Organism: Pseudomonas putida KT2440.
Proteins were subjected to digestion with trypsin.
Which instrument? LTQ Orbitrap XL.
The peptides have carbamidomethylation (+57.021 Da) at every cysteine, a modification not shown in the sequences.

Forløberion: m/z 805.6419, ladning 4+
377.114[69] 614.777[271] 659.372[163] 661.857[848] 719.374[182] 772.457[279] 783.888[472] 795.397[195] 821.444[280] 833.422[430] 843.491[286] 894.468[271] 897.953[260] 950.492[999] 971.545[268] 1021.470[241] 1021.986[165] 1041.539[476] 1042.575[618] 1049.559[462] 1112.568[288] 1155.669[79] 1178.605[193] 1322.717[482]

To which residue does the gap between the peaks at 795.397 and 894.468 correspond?
The gap comes to 99.071. The residue that fits is valine (V), residue mass 99.068.

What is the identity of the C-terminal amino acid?
Arginine (R).

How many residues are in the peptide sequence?
28 residues long.

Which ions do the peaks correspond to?
377.11 = internal ESC | 661.86 = y11^2 | 719.37 = y12^2 | 783.89 = y13^2 | 795.40 = y6 | 821.44 = b8 | 833.42 = y14^2 | 894.47 = y7 | 897.95 = y15^2 | 950.49 = b9 | 1021.47 = y17^2 | 1041.54 = y8 | 1049.56 = b10 | 1112.57 = y9 | 1178.61 = b11 | 1322.72 = y11

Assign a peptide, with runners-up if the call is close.
VSILHDGVEVESCEVEDPLAFVETFKDR 0.90